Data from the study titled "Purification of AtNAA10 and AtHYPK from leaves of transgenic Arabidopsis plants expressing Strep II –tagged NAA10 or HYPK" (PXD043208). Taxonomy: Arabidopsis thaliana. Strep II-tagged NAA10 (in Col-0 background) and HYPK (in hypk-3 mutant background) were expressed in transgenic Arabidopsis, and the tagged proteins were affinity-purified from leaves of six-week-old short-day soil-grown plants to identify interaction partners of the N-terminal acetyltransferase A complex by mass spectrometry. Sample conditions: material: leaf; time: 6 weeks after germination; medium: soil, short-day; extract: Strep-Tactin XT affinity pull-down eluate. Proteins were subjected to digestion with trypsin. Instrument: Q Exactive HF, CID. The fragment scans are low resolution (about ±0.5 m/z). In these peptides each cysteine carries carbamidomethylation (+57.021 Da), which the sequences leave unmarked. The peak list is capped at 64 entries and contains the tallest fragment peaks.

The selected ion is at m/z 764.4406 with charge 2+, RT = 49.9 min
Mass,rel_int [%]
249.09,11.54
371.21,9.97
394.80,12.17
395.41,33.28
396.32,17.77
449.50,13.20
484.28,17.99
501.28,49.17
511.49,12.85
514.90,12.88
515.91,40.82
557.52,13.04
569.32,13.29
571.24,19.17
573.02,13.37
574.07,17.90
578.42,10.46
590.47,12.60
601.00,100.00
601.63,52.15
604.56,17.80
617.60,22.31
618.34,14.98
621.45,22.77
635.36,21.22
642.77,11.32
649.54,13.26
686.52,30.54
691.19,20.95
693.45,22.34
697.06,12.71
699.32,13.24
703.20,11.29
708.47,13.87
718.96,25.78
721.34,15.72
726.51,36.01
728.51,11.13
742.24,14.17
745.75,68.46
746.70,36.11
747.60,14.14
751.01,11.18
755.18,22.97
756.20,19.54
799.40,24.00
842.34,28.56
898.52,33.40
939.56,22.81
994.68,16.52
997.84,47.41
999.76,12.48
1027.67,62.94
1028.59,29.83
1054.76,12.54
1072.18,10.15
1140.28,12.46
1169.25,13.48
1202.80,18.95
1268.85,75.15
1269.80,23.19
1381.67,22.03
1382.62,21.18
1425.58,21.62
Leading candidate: LVDSRDIVELQLK
Conf.: confident
Molecular formula: C67H118N18O22
Precursor error: -0.1 ppm
Explained intensity: 38%
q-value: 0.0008
Observed mass: 1526.867 Da
Peak annotations: 371.21 is y3-17, 484.28 is y4-17, 501.28 is y4, 557.52 is y9^2, 571.24 is b5, 601.00 is y10^2, 686.52 is b6, 799.40 is b7, 842.34 is y7, 898.52 is b8, 939.56 is y8-18, 1027.67 is b9, 1028.59 is b9 13C, 1268.85 is b11, 1269.80 is b11 13C, 1381.67 is b12, 1382.62 is b12 13C